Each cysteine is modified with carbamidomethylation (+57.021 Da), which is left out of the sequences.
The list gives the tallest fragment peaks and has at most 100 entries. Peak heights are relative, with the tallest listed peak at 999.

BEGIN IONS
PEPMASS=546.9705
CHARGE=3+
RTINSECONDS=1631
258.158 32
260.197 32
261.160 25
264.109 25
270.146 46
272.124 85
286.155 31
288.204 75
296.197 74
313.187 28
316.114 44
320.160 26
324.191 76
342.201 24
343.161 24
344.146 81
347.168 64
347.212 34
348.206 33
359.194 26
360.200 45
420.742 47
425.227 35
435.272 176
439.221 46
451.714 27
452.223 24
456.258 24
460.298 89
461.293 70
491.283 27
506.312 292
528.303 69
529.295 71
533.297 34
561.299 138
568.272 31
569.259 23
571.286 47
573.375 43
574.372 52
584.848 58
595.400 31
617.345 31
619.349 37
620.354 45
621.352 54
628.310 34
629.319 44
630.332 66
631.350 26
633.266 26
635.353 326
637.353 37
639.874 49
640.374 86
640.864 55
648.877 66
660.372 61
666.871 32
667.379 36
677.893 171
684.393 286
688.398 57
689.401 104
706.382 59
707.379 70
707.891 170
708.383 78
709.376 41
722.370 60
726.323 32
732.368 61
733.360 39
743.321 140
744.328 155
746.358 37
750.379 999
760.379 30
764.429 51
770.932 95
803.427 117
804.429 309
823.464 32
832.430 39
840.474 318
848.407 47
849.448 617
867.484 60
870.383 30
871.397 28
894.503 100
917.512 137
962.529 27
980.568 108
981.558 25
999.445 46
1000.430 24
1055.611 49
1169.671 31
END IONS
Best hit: DGVAQLSKPLTWARP [99%]
PTMs: none | Formula: C74H119N21O21 | Intensity explained: 15% | Cleavages seen: 7 of 14 | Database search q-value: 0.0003 | Source protein: AsmA family protein (MXAN_0182, Q1DFV8) | Species: Myxococcus xanthus | Observed mass: 1637.890 Da | Termini: one end was not made by the enzyme | Stretches of unproven order: D1-V3, S7-K8, P9-L10, W12-P15
Peak labels: b3 (272.124), b4 (343.161), y7(2+) (420.742), y9(2+) (528.303), y4 (529.295), y10(2+) (584.848), y5 (630.332), y11-H2O(2+) (639.874), y11-NH3(2+) (640.374), y11(2+) (648.877), y12(2+) (684.393), y7 (840.474), y9 (1055.611)

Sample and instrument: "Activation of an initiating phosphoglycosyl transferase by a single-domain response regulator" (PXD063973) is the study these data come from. Derived from Myxococcus xanthus DK 1622. Experimental condition: strain: DK1622 background; material: cells. enzyme=trypsin. Instrument: Orbitrap Exploris 480; fragmentation: HCD.